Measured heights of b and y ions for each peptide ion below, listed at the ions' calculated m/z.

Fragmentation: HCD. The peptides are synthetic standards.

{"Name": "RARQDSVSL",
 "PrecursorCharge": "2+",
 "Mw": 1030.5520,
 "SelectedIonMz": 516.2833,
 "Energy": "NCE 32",
 "x": [132.1019,219.1339,256.6562,314.1697,357.6857,384.2466,407.2199,450.7359,875.4581],
 "int": [6,22,3,100,14,2,10,18,2],
 "label": ["y1","y2","b4^2","b5^2","b6^2","b3","b7^2","b8^2","y8"]}

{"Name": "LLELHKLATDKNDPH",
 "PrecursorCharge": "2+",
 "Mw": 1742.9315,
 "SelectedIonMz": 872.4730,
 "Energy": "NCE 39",
 "x": [156.0768,227.1754,253.1295,356.2180,469.3021,482.1994,606.3610,610.2944,725.3213,734.4559,847.5400,897.4061,1010.4902,1134.6517,1138.5851,1491.8165],
 "int": [80,41,100,33,5,3,13,7,3,17,8,7,6,2,6,4],
 "label": ["y1","b2","y2","b3","b4","y4","b5","y5","y6","b6","b7","y8","y9","b10","y10","b13"]}

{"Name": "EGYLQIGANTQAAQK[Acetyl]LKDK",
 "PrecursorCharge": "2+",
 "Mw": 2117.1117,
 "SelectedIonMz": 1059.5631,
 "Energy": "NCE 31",
 "x": [187.0713,262.1397,350.1347,390.2347,463.2187,503.3188,591.2773,673.4243,704.3614,707.8860,764.4281,801.4829,828.4574,872.5200,884.9995,943.5571,1071.6157,1172.6633,1286.7063,1414.7649,1527.8489],
 "int": [6,5,48,17,17,7,23,19,8,5,7,9,5,18,15,9,5,17,23,100,39],
 "label": ["b2","y2","b3","y3","b4","y4","b5","y5","b6","y13^2","y14^2","y6","y15^2","y7","y16^2","y8","y9","y10","y11","y13","y14"]}

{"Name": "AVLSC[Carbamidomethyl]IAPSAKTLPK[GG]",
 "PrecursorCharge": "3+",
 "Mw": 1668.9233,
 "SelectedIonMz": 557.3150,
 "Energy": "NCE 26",
 "x": [171.1128,261.1557,284.1969,358.2085,371.2289,471.2926,478.2822,513.8007,531.2595,570.3428,572.3402,600.3263,644.3436,650.3581,693.8741,700.4352,715.3807,750.4161,771.4723,858.5043,955.5571,1026.5942,1139.6783],
 "int": [57,10,18,100,7,4,42,19,6,5,3,1,8,18,42,5,3,41,3,5,91,31,7],
 "label": ["b2","y1","b3","y2","b4","y3","y8^2","y9^2","b5","y10^2","y4","b12^2","b6","y11^2","y12^2","y5","b7","y13^2","y6","y7","y8","y9","y10"]}

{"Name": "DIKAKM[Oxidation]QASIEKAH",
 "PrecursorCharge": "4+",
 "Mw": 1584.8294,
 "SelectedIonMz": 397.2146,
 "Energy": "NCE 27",
 "x": [156.0768,178.1080,227.1139,229.1183,242.6293,299.1714,330.5077,342.6874,355.2088,357.2133,378.2060,410.5484,411.2166,428.2504,442.2352,451.7419,453.2467,453.9149,484.2514,490.9414,495.2579,515.7529,551.7999,556.3453,579.8004,597.3355,615.3190,616.3212,684.3675,755.4046],
 "int": [79,7,32,18,5,7,4,12,46,7,14,32,5,7,7,5,100,28,61,5,19,5,5,5,5,14,9,5,19,4],
 "label": ["y1","y3^2","y2","b2","y4^2","y5^2","b9^3","y6^2","y3","b3","y7^2","y11^3","b11^3","b4","y8^2","b8^2","y12^3","b12^3","y4","y13^3","b9^2","y9^2","b10^2","b5","y10^2","y5","y11^2","b11^2","y6","y7"]}

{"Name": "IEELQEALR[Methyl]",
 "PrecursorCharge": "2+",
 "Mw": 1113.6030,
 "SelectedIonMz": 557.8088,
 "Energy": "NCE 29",
 "x": [189.1346,243.1339,302.2187,315.6821,372.1765,372.2242,373.2558,485.2606,501.2667,502.2984,613.3192,630.3569,743.4410,872.4836,1001.5262],
 "int": [10,63,7,3,35,3,16,5,1,34,9,54,41,100,34],
 "label": ["y1","b2","y2","y5^2","b3","y6^2","y3","b4","y8^2","y4","b5","y5","y6","y7","y8"]}

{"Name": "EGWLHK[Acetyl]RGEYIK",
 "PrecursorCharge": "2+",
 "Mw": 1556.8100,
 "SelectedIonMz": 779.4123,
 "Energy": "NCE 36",
 "x": [147.1128,260.1969,373.1506,423.2602,503.7645,536.7985,568.2858,649.8174,706.3595,765.4254,935.5309,1072.5898,1135.5643,1185.6738,1298.6277],
 "int": [100,29,48,18,23,37,96,54,14,15,45,89,49,42,16],
 "label": ["y1","y2","b3","y3","b8^2","y8^2","b9^2","b10^2","b11^2","y6","y7","y8","b9","y9","b10"]}

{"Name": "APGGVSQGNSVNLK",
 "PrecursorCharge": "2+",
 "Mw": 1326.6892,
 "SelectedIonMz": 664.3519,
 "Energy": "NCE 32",
 "x": [147.1128,169.0972,226.1186,260.1969,283.1401,374.2398,382.2085,469.2405,473.3082,473.7513,560.3402,580.3069,597.2991,628.8333,654.3206,674.3832,731.4046,768.3635,855.3955,859.4632,946.4952,954.4639,1045.5636,1068.5068,1102.5851,1159.6066,1181.5909,1256.6593],
 "int": [12,14,8,11,17,19,20,3,6,1,8,1,5,100,2,6,34,3,4,13,78,5,9,7,13,44,3,3],
 "label": ["y1","b2","b3","y2","b4","y3","b5","b6","y4","y9^2","y5","y12^2","b7","y13^2","b8","y6","y7","b9","b10","y8","y9","b11","y10","b12","y11","y12","b13","y13"]}

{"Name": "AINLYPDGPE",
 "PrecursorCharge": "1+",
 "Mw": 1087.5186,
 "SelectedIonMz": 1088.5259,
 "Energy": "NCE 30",
 "x": [185.1284,245.1132,299.1714,302.1347,412.2554,417.1616,514.2144,575.3188,677.2777],
 "int": [3,15,45,21,24,4,100,4,16],
 "label": ["b2","y2","b3","y3","b4","y4","y5","b5","y6"]}

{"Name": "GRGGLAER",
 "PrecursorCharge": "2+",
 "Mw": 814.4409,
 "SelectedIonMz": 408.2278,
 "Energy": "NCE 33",
 "x": [175.1190,214.1299,256.6506,271.1513,304.1616,328.1728,375.1987,379.7170,441.2568,488.2827,512.2939,545.3042,602.3256,641.3365],
 "int": [100,14,2,3,6,4,16,5,22,6,47,16,99,41],
 "label": ["y1","b2","b6^2","b3","y2","b4","y3","y7^2","b5","y4","b6","y5","y6","b7"]}

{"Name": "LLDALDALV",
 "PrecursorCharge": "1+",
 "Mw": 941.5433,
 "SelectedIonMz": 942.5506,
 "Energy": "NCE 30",
 "x": [227.1754,231.1703,342.2024,413.2395,526.3235,641.3505,712.3876,825.4716],
 "int": [19,4,55,100,22,28,45,5],
 "label": ["b2","y2","b3","b4","b5","b6","b7","b8"]}

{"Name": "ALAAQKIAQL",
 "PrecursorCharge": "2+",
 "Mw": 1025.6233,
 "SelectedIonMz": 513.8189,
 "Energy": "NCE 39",
 "x": [132.1019,185.1284,256.1656,260.1605,327.2027,331.1976,455.2613,572.3766,583.3562,696.4403,700.4352,767.4774,771.4723,842.5094],
 "int": [13,100,31,5,7,3,4,12,19,5,4,3,6,6],
 "label": ["y1","b2","b3","y2","b4","y3","b5","y5","b6","b7","y6","b8","y7","y8"]}

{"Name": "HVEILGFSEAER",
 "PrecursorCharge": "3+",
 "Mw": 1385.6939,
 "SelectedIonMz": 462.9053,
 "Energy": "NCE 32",
 "x": [175.1190,237.1346,296.1403,296.6763,304.1616,366.1772,375.1987,479.2613,504.2412,591.2733,649.3668,738.3417,795.3632],
 "int": [21,30,2,2,7,39,50,70,35,100,48,14,43],
 "label": ["y1","b2","y5^2","b5^2","y2","b3","y3","b4","y4","y5","b6","y6","y7"]}